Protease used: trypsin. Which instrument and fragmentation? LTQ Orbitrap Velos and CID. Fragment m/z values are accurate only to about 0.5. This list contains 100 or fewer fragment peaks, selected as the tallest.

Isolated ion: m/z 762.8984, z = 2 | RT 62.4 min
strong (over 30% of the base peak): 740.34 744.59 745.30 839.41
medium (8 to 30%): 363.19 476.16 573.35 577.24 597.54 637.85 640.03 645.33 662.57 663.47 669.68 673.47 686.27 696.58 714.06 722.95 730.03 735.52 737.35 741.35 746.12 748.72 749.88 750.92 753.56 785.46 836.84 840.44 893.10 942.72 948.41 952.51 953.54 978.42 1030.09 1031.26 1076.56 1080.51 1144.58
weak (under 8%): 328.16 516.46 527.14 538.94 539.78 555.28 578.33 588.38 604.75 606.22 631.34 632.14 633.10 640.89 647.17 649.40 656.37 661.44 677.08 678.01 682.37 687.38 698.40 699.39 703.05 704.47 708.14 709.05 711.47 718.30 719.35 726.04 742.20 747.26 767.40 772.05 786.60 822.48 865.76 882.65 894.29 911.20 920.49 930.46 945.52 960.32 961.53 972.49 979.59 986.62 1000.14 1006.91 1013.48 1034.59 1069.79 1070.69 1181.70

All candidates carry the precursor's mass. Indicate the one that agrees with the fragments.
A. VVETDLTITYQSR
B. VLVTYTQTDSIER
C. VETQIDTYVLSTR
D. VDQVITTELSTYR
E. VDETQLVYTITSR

Option E, VDETQLVYTITSR.

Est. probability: 99%
Labelled peaks: y3 at 363.19, y4 at 476.16, b5-18 at 555.28, b5 at 573.35, y5 at 577.24, y5+i at 578.33, b6 at 686.27, b6+i at 687.38, y6 at 740.34, y6+i at 741.35, b7-18 at 767.40, b7 at 785.46, b7+i at 786.60, y7-17 at 822.48, y7 at 839.41, y7+i at 840.44, b8-18 at 930.46, b8 at 948.41, y8 at 952.51, y8+i at 953.54, y9 at 1080.51, b10-18 at 1144.58, y10 at 1181.70